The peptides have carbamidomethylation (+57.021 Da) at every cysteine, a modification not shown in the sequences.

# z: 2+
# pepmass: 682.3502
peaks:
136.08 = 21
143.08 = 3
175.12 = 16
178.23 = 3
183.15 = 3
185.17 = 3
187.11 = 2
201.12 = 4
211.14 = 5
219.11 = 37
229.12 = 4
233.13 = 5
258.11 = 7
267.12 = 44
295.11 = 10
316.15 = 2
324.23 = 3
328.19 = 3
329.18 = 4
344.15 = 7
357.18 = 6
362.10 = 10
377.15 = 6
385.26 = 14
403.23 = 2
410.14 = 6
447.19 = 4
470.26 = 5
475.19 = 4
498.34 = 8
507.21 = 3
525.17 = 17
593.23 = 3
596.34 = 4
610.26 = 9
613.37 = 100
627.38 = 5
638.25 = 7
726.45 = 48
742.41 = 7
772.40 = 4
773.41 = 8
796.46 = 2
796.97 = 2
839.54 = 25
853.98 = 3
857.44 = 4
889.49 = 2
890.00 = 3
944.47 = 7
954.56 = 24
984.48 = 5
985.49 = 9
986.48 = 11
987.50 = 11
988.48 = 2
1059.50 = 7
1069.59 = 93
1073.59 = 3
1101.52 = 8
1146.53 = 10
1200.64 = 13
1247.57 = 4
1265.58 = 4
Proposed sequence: YMDDIIPILDR, 0.99
Modified residues: none; Theoretical neutral mass: 1362.6853 Da; Precursor error: +0.4 ppm; Share of listed intensity explained: 67%; Bonds covered: 8 of 10; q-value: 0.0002; Measured neutral mass: 1362.686 Da
Assignments: 175.12 y1, 403.23 y3, 613.37 y5, 726.45 y6, 839.54 y7, 954.56 y8, 1069.59 y9, 1200.64 y10, 295.11 b2, 410.14 b3, 525.17 b4, 638.25 b5, 596.34 y5-17, 267.12 a2, 610.26 a5, 183.15 internal IP-28, 201.12 internal DI-28, 211.14 internal IP, 229.12 internal DI, 324.23 internal IIP, 344.15 internal DDI, 362.10 internal MDD, 475.19 internal MDDI, 136.08 Imm-Y

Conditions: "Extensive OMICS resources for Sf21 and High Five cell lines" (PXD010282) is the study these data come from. Species listed for the study: Spodoptera frugiperda and Trichoplusia ni. Sample details: strain: High Five; material: cells; extract: tryptic peptides, high pH reversed-phase prefractionated; method: MaxQuant Andromeda peak list, HCD FTMS. For digestion, trypsin was used. Fragments with a clear isotope pattern were recalculated as singly charged ions.